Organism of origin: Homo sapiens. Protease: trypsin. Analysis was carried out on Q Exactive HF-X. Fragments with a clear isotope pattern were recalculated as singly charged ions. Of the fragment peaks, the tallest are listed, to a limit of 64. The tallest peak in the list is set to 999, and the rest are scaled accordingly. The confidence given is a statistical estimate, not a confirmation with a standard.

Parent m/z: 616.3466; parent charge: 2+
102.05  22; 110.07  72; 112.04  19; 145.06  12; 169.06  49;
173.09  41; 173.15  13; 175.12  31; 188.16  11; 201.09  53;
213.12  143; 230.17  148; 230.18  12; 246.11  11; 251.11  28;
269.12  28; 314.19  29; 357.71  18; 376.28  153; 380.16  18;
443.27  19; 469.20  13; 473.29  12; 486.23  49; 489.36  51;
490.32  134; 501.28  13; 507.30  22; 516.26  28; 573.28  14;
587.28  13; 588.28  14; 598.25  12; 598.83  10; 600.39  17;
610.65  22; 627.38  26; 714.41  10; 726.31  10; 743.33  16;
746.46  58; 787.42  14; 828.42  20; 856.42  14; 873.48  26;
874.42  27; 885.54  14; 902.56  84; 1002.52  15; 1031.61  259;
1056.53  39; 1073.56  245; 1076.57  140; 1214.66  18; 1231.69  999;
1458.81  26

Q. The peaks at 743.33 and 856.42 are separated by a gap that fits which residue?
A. The match is leucine or isoleucine (L/I): gap 113.09, residue mass 113.08.

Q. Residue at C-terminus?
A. K, that is, lysine.

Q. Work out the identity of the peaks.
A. 376.28 y1 | 489.36 y2 | 746.46 y4 | 902.56 y5 | 1031.61 y6 | 201.09 b2 | 486.23 b4 | 743.33 b6 | 856.42 b7 | 600.39 y3-NH3 | 885.54 y5-NH3 | 443.27 y5-NH3^2+ | 507.30 y6-H2O^2+ | 469.20 b4-NH3 | 598.25 b5-NH3 | 726.31 b6-NH3 | 173.09 a2 | 828.42 a7 | 1231.69 prec | 102.05 immonium E | 230.17 whole tag

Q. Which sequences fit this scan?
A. AEEREQIK(+229.16) (firm, 99%)

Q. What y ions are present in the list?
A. y1, y2, y4, y5 and y6.

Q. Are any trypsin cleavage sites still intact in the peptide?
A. Cleavage was missed after R4, for a total of 1.

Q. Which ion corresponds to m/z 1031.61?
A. The peak at m/z 1031.61 comes from y6, that is, the last 6 residues (EREQIK), charge 1+.

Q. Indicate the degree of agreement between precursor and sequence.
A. Calculated m/z 616.3458 implies an error of +1.3 ppm.